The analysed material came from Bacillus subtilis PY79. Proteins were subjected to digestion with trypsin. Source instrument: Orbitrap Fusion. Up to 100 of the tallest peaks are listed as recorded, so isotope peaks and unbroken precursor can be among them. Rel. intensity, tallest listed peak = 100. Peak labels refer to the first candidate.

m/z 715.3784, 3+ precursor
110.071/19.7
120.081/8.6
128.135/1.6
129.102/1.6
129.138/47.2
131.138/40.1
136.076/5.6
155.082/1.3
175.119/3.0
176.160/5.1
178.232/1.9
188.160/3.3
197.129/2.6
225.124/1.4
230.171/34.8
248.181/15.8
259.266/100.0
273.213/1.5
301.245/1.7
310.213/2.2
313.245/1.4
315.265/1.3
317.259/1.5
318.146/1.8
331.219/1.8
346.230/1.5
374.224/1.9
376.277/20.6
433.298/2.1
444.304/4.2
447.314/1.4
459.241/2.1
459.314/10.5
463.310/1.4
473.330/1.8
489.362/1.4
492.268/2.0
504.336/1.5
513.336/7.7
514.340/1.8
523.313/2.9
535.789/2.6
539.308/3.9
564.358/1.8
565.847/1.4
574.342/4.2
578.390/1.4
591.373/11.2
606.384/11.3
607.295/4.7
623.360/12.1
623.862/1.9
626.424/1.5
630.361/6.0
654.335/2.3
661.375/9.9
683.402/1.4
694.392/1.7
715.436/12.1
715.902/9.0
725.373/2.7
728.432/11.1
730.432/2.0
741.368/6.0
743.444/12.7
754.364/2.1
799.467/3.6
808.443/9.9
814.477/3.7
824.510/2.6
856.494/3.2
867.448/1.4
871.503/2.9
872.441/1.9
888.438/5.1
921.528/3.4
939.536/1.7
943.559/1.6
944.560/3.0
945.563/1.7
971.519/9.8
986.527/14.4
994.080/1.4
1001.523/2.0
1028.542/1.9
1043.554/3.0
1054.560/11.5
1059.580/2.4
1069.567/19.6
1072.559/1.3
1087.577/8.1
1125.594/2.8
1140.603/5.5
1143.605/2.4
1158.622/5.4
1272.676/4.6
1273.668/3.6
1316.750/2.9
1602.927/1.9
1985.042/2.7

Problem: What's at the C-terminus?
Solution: K, that is, lysine.

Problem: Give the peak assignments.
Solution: y1 = 376.277 | y2 = 539.308 | y3 = 654.335 | y4 = 741.368 | y5 = 888.438 | y6 = 1001.523 | b1 = 331.219 | b2 = 444.304 | b3 = 591.373 | b4 = 728.432 | b5 = 799.467 | b6 = 856.494 | b7 = 971.519 | b8 = 1072.559 | b9 = 1143.605 | b8-H2O = 1054.560 | b9-H2O = 1125.594 | imm H = 110.071 | imm F = 120.081 | cleaved tag = 230.171 | tag reporter = 128.135 | tag reporter = 129.138 | tag reporter = 131.138

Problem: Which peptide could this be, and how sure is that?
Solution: [TMT6plex]-TIFHAGDTALFSDM[Dioxidation]K[TMT6plex]
Conf.: 0.90

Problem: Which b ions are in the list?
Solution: b1, b2, b3, b4, b5, b6, b7, b8 and b9.

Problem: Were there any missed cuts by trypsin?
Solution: It has none.

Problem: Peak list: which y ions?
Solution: y1, y2, y3, y4, y5 and y6.

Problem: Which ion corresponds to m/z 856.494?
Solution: The peak at m/z 856.494 belongs to b6, i.e. the first 6 residues (TIFHAG), charge 1+.